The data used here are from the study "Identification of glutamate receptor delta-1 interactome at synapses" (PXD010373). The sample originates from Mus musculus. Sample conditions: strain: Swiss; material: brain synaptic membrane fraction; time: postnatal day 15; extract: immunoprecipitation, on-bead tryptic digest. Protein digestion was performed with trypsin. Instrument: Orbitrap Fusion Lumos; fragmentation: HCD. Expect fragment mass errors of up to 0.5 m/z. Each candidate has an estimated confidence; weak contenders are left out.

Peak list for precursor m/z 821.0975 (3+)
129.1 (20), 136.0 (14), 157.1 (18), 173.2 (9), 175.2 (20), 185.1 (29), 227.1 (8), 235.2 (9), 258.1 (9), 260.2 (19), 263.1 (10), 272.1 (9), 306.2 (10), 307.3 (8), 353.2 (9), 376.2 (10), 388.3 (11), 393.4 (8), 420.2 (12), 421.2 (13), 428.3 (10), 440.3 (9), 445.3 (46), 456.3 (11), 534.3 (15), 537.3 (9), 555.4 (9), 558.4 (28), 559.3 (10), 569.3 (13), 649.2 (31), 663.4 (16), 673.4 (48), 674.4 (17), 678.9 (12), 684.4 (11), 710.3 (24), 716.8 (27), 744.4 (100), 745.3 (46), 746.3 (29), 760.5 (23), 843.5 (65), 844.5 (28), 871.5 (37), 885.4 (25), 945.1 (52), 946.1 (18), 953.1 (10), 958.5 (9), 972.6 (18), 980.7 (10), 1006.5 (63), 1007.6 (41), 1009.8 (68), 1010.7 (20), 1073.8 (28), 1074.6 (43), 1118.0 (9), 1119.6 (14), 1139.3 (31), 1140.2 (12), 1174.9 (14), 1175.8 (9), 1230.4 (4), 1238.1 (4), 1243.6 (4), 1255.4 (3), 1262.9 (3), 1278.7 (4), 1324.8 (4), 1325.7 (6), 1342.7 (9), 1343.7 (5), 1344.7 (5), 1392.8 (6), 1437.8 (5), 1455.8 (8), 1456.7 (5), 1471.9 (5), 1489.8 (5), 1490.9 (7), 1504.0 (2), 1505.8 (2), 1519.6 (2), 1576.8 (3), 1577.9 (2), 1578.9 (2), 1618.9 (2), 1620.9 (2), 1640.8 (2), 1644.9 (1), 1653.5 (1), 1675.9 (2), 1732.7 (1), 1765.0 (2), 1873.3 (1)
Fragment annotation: 136.0 [imm Y]; 157.1 [y1-H2O]; 175.2 [y1]; 258.1 [b5²⁺]; 260.2 [b2]; 388.3 [y3]; 428.3 [b4]; 445.3 [y4]; 558.4 [y5]; 559.3 [y5 M+1]; 673.4 [y6]; 674.4 [y6 M+1]; 744.4 [y7]; 745.3 [y7 M+1]; 843.5 [y8]; 844.5 [y8 M+1]; 885.4 [b9]; 972.6 [b10]; 1006.5 [y9]; 1007.6 [y9 M+1]; 1119.6 [y10]; 1325.7 [b14-NH3]; 1342.7 [b14]; 1343.7 [b14 M+1]; 1392.8 [y13]; 1437.8 [b15-H2O]; 1455.8 [b15]; 1456.7 [b15 M+1]; 1489.8 [y14]; 1576.8 [y15]; 1577.9 [y15 M+1]; 1618.9 [b16]; 1675.9 [y16]
Putative IDs:
#1 MKAPSSLAVSPDGTLYVADLGNVR (0.99)
PTMs: none; Chemical formula: C107H177N29O35S; Matched intensity: 46%; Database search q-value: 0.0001; Protein match: Teneurin-1 (Tenm1, Q9WTS4); Location: 1500-1523; Organism: Mus musculus